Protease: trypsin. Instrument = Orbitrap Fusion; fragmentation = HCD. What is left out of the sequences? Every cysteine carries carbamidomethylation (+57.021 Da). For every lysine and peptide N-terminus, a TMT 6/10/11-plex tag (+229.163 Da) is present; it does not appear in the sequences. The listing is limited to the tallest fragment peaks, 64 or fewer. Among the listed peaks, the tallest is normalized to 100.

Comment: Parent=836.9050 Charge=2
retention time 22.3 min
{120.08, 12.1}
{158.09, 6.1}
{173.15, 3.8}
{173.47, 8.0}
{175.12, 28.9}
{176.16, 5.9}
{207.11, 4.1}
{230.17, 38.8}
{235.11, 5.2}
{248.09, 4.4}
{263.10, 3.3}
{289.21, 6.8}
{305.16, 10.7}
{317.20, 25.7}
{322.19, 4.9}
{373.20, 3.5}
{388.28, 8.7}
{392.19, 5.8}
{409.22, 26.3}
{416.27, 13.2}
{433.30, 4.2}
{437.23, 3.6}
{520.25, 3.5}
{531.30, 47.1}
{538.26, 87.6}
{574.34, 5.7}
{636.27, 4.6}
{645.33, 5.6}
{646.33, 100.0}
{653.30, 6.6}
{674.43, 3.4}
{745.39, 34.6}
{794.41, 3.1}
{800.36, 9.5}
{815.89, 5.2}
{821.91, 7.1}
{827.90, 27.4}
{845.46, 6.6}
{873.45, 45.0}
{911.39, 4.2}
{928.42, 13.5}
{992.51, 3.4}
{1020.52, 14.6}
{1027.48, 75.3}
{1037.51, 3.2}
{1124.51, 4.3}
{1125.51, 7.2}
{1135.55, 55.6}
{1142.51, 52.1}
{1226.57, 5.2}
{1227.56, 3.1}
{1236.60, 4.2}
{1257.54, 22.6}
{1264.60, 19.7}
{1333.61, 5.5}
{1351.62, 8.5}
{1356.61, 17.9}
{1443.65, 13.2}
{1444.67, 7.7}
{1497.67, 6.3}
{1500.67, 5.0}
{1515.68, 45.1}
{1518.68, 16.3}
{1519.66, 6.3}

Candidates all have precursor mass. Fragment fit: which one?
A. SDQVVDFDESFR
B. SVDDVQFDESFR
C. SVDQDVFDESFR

The answer is SVDDVQFDESFR, option B. Matching the b and y ions to the spectrum gives 13 for A, 20 for B and 17 for C.

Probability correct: 0.99
Matched peaks: 646.33 is b_4, 538.26 is y_4, 1027.48 is y_8, 1135.55 is b_8, 1142.51 is y_9, 531.30 is b_3, 873.45 is b_6, 230.17 is whole tag, 745.39 is b_5, 175.12 is y_1, 827.90 is p-H2O^2+, 409.22 is y_3, 317.20 is b_1, 1257.54 is y_10, 1264.60 is b_9, 1356.61 is y_11, 1020.52 is b_7, 928.42 is y_7, 416.27 is b_2, 120.08 is Imm-F, 305.16 is y_2-NH3, 800.36 is y_6, 388.28 is a_2, 1351.62 is b_10, 289.21 is a_1, 845.46 is a_6, 158.09 is y_1-NH3, 392.19 is y_3-NH3, 1333.61 is b_10-H2O, 235.11 is int. SF, 322.19 is y_2, 636.27 is y_5-NH3, 1124.51 is y_9-H2O, 1236.60 is a_9, 911.39 is y_7-NH3, 207.11 is int. SF-CO, 520.25 is y_4-H2O, 263.10 is int. FD